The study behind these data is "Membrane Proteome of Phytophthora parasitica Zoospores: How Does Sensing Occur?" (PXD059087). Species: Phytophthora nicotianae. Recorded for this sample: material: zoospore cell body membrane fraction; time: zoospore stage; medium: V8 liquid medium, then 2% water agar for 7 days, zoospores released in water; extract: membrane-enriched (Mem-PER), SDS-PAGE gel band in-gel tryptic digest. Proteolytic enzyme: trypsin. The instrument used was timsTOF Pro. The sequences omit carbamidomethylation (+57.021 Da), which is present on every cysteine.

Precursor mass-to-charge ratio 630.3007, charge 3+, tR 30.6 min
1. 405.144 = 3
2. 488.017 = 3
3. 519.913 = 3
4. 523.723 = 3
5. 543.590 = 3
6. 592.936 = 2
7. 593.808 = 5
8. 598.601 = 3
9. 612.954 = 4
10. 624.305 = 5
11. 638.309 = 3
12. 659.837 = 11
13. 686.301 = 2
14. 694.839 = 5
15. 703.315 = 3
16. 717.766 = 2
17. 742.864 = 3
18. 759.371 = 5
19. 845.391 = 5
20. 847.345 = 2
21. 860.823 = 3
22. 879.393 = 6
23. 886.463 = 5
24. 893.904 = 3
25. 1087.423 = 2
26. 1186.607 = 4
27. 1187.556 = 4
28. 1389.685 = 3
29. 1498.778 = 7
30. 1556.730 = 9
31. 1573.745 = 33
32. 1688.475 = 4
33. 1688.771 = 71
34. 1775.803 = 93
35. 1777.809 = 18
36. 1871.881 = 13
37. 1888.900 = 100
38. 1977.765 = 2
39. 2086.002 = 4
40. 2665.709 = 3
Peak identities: 886.463 = y8, 1186.607 = y10 +YH, 593.808 = y10^2, 694.839 = y12^2 +AM, 1573.745 = y14 +GQ, 1688.771 = y15 +D, 1775.803 = y16 +S, 703.315 = b7, 1556.730 = y14-NH3, 879.393 = y16-H2O^2, 624.305 = precursor-H2O^3, 1888.900 = precursor
Putative peptide: LSDGQAMYHFLSGYTAK
Confidence in the match: highly likely, 90%
PTMs: none; Elemental formula: C85H125N21O26S; Theoretical neutral mass: 1887.8825 Da; Matched intensity: 73%; Backbone bonds with an ion: 6 of 16; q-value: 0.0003